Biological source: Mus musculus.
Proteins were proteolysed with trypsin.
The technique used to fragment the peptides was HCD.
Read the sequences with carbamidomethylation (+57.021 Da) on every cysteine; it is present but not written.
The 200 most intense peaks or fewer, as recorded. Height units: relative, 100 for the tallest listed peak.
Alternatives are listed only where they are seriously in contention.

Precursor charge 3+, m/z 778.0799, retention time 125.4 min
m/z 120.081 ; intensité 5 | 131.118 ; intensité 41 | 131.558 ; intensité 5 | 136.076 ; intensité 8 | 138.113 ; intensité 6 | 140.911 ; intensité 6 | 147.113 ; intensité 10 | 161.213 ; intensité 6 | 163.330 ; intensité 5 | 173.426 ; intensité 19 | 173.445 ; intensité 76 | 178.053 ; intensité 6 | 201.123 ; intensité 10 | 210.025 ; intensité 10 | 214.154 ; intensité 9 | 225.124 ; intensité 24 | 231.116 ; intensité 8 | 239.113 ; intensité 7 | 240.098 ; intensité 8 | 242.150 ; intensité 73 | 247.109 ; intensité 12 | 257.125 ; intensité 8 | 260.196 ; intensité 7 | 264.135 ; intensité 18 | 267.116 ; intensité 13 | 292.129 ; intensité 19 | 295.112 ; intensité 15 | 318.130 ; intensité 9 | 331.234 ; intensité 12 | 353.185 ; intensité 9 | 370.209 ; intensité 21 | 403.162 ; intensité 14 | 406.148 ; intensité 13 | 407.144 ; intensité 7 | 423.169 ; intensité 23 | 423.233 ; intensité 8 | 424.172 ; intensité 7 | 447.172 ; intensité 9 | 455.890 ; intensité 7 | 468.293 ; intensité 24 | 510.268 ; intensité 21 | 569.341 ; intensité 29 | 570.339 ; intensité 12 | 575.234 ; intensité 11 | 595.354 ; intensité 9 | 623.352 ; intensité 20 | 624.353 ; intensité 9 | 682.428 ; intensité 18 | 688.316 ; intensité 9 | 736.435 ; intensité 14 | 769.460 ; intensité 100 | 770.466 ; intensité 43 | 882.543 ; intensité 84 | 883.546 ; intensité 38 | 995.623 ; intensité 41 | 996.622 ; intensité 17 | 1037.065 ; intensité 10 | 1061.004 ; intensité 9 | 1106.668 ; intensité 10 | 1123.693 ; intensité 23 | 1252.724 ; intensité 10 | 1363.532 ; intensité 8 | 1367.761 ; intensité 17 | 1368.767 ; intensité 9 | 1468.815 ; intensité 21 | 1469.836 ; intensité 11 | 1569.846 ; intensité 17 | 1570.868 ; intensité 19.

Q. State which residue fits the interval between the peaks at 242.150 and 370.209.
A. The interval measures 128.059 and matches glutamine (Q), residue mass 128.059.

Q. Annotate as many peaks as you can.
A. 147.113 y1 +K, 260.196 y2 +I, 331.234 y3 +A, 468.293 y4 +H, 569.341 y5 +T, 682.428 y6 +L, 769.460 y7 +S, 882.543 y8 +I, 995.623 y9 +L, 1123.693 y10 +Q, 1252.724 y11 +E, 1367.761 y12 +D, 1468.815 y13 +T, 1569.846 y14 +T, 242.150 b2 +LQ, 370.209 b3 +Q, 1106.668 y10-NH3, 225.124 b2-NH3, 353.185 b3-NH3, 214.154 a2, 201.123 VT internal, 231.116 MV internal, 239.113 TH internal, 257.125 QQ internal, 264.135 QY-CO internal, 267.116 YM-CO internal, 292.129 QY internal, 295.112 YM internal, 318.130 TTD internal, 423.169 QYM internal, 423.233 LTHA internal, 447.172 TTDE internal, 136.076 Y immonium, 424.172 QYM internal 13C, 570.339 y5 13C, 770.466 y7 13C, 883.546 y8 13C, 996.622 y9 13C, 1368.767 y12 13C

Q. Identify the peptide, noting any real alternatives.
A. LQQYMVTTDEQLISLTHAIK
P(correct): 0.99

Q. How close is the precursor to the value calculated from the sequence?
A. Error +1.5 ppm vs. calculated m/z 778.0788.